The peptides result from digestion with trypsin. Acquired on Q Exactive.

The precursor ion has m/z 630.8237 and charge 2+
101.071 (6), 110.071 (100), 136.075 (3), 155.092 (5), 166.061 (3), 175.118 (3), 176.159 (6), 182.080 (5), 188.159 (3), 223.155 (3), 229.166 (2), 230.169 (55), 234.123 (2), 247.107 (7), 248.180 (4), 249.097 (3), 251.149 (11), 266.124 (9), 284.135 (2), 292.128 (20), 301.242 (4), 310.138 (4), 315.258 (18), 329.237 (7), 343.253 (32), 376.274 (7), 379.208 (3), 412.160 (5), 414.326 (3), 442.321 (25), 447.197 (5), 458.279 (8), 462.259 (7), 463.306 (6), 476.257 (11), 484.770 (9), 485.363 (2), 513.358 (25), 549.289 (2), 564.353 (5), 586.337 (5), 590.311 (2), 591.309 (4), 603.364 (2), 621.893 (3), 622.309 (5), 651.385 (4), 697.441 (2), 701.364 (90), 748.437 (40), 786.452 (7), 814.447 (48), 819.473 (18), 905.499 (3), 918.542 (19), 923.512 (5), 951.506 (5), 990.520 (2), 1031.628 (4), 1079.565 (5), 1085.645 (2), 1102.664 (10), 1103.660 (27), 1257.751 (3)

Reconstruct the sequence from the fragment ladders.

The precursor appears at m/z 630.8237 with charge 2+; its neutral mass is 1259.633 Da.

For the y series, read from the C-terminus and start from water plus a proton (19.018):
y1 182.080: +163.062 = Y
y2 310.138: +128.058 = Q
y3 447.197: +137.059 = H
Final y -> MH+: 813.44 = an open gap

The b ladder begins at 1.007 (a proton) and is read from the N-terminus:
b1 329.237: +328.230 = V with the terminal +229.16
b2 458.279: +129.042 = E
b3 586.337: +128.058 = Q
b4 701.364: +115.027 = D
b5 814.447: +113.083 = L/I
b6 951.506: +137.059 = H
b7 1079.565: +128.059 = Q
Last b -> MH+ - H2O (whole peptide): 163.06 = Y

Answer: the peptide is (+229.16)-VEQDLHQY, with calculated mass 1259.635 Da. Caveat: nothing in these steps tells L from I.

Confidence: high, 99%
Identified fragments: 110.071 is imm. H; 701.364 is b4; 230.169 is intact tag; 814.447 is b5; 292.128 is y2-H2O; 476.257 is b6 2+; 251.149 is internal LH; 266.124 is internal HQ; 458.279 is b2; 329.237 is b1; 786.452 is a5; 101.071 is imm. Q; 951.506 is b6; 586.337 is b3; 622.309 is precursor-NH3 2+; 447.197 is y3; 923.512 is a6; 182.080 is y1; 1079.565 is b7; 301.242 is a1; 310.138 is y2; 136.075 is imm. Y; 223.155 is internal LH-CO; 379.208 is internal LHQ